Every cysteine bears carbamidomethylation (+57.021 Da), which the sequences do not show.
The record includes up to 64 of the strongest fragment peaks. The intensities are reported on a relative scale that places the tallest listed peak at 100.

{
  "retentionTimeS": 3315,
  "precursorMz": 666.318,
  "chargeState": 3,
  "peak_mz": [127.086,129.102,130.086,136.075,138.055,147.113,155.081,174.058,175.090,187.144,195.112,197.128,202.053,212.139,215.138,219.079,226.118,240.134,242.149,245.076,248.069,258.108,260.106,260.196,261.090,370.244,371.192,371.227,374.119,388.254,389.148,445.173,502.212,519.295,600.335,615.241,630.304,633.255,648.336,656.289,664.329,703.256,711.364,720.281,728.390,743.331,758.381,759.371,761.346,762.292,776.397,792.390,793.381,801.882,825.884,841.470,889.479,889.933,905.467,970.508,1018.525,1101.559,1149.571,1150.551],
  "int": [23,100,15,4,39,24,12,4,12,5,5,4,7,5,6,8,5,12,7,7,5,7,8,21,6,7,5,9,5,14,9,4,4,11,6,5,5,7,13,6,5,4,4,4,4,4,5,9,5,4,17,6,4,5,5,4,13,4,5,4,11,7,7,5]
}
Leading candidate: AM(ox)KDEEKMEIQEMQLK (50%); else AM(ox)KDEEKMELQEMQLK (50%)
These differ only by I and L, which have the same mass.
Ion assignments, taking the likeliest candidate:
129.102 y1-H2O+
130.086 y1-NH3+
147.113 y1+
155.081 b2-CH4SO+
219.079 b2+
260.196 y2+
370.244 y3-H2O+
371.192 EIQ internal
371.227 y3-NH3+
374.119 DEE internal
388.254 y3+
389.148 QEM internal
445.173 b4-NH3+
502.212 KDEE internal
519.295 y4+
648.336 y5+
656.289 b6-CH4SO+
703.256 b6-NH3+
720.281 b6+
758.381 y6-H2O+
759.371 y6-NH3+
776.397 y6+
825.884 y13++
889.479 y7+
889.933 y14++
1018.525 y8+
1149.571 y9+

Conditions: The sample material stems from Homo sapiens. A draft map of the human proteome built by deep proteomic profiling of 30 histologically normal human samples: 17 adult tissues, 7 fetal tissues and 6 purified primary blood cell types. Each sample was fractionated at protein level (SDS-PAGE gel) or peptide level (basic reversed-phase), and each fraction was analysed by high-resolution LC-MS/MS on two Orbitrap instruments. Sample details: clinical group: histologically normal; time: adult; material: gallbladder; extract: basic reversed-phase peptide fractionation; method: basic reversed-phase fractionation, LTQ Orbitrap Elite; fraction: 23. Digestion of the proteins employed trypsin. Dissociation method: HCD.